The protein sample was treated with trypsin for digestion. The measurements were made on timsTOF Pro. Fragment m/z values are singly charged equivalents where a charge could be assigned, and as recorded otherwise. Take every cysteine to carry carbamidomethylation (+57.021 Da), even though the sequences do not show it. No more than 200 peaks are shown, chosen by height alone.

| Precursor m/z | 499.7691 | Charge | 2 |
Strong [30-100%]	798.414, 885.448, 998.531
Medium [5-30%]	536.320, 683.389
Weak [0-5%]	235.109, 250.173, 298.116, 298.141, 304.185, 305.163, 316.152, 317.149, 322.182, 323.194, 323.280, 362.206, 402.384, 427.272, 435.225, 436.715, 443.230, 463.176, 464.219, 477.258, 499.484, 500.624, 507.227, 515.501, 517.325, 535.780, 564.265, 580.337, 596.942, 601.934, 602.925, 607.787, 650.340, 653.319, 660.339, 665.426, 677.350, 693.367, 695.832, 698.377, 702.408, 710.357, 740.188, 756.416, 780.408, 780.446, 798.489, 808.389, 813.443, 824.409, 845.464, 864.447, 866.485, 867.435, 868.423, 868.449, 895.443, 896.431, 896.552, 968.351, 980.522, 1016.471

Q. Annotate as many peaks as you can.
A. 536.320 (y3), 683.389 (y4), 798.414 (y5), 885.448 (y6), 443.230 (y6++), 316.152 (b3), 677.350 (b5), 824.409 (b6), 305.163 (y2-NH3), 780.408 (y5-H2O), 867.435 (y6-H2O), 868.423 (y6-NH3), 298.141 (b3-H2O), 998.531 (p), 362.206 (internal FK(+86.04)), 564.265 (internal SDFK(+86.04))

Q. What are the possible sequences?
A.
- ISDFK(+86.04)FR, probable, 90%